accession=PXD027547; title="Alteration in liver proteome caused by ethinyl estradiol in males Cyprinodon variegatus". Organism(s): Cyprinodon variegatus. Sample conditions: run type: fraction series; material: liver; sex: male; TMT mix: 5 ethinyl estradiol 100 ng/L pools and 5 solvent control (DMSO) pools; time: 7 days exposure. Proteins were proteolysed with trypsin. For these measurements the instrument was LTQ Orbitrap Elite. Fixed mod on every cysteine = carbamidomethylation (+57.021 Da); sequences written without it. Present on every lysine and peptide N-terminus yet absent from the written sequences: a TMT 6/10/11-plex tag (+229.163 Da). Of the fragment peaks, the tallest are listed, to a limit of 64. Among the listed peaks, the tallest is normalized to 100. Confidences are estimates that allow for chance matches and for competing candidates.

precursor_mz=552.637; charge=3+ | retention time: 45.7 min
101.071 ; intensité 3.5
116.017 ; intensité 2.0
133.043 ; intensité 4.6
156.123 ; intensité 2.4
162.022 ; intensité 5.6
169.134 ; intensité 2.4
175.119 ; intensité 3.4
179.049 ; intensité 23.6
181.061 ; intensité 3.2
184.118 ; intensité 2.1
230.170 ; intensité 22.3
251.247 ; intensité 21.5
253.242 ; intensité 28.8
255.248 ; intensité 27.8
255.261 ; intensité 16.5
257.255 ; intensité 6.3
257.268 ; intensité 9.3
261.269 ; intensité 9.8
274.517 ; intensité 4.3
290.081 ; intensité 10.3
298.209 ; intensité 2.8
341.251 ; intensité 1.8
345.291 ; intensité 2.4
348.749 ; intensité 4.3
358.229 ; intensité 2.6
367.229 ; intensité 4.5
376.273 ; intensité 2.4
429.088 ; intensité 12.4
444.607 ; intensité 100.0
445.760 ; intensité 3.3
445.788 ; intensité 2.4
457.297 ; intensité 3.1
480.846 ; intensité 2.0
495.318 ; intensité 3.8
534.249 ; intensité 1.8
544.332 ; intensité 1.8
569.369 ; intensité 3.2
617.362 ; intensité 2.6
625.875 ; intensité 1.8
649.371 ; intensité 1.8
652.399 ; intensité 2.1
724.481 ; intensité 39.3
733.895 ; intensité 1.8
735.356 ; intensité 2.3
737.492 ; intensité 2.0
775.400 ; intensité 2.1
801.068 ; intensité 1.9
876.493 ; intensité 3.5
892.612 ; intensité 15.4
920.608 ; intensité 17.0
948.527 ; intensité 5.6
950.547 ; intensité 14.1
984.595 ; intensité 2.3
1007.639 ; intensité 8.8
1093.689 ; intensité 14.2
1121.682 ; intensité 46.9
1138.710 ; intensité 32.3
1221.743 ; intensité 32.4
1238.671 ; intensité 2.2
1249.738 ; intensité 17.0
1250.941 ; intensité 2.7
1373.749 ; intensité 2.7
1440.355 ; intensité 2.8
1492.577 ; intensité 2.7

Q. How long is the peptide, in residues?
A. It contains 10 residues.

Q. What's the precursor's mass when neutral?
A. In daltons, 1654.889, from (m/z − 1.00728) × 3.

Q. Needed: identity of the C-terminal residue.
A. Cysteine, C.

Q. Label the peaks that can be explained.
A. 179.049 [y(1) +C], 367.229 [b(1) +H], 184.118 [b(1)^2+], 724.481 [b(2) +K], 920.608 [b(4) +PV], 1007.639 [b(5) +S], 1121.682 [b(6) +N], 1249.738 [b(7) +Q], 290.081 [y(2)-H2O], 495.318 [b(5)-H2O^2+], 892.612 [a(4)], 1093.689 [a(6)], 1221.743 [a(7)], 101.071 [imm. Q], 133.043 [imm. C(cam)], 230.170 [cleaved tag]

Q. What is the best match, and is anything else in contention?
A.
1) HKPVSNQVEC | 99%

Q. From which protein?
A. Aldo-keto reductase family 1 member D1 (A0A3Q2CBN5), residues 187 to 196 (not unique: other genes encoding it, 1).